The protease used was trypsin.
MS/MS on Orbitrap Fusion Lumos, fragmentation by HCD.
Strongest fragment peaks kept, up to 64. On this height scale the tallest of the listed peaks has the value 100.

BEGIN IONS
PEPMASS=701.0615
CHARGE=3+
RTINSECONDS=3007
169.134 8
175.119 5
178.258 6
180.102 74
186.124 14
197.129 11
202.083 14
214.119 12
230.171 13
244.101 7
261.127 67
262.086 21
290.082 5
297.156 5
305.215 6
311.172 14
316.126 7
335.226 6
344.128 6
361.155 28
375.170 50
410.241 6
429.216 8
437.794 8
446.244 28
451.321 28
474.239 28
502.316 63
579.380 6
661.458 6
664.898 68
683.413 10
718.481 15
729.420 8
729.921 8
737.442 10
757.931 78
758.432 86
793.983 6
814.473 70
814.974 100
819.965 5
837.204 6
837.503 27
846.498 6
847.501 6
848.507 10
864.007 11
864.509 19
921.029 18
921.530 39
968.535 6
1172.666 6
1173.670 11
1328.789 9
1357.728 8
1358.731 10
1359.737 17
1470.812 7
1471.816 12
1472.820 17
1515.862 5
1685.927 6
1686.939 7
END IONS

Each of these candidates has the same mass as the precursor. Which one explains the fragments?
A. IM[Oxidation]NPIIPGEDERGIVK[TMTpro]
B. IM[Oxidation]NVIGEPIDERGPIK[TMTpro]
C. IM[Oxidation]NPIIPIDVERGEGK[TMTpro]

Answer: B, IM[Oxidation]NVIGEPIDERGPIK[TMTpro]. Totals of matched b and y ions: 5 for A, 15 for B and 5 for C.

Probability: 99%
Assigned peaks:
- y1+, 451.32
- y3+, 661.46
- y4+, 718.48
- y5++, 437.79
- y6++, 502.32
- y9+, 1328.79
- y9++, 664.90
- y10++, 729.42
- y11++, 757.93
- y12++, 814.47
- y13++, 864.01
- y14++, 921.03
- b2+, 261.13
- b3+, 375.17
- b4+, 474.24
- b2-CH4SO+, 197.13
- b3-CH4SO+, 311.17
- b4-CH4SO+, 410.24
- a4+, 446.24
- int NV-CO, 186.12
- int NV, 214.12
- int M[Oxidation]N, 262.09
- int M[Oxidation]NV, 361.16
- tag ion, 305.22
- y10++ 13C, 729.92
- y11++ 13C, 758.43
- y12++ 13C, 814.97
- y13++ 13C, 864.51
- y14++ 13C, 921.53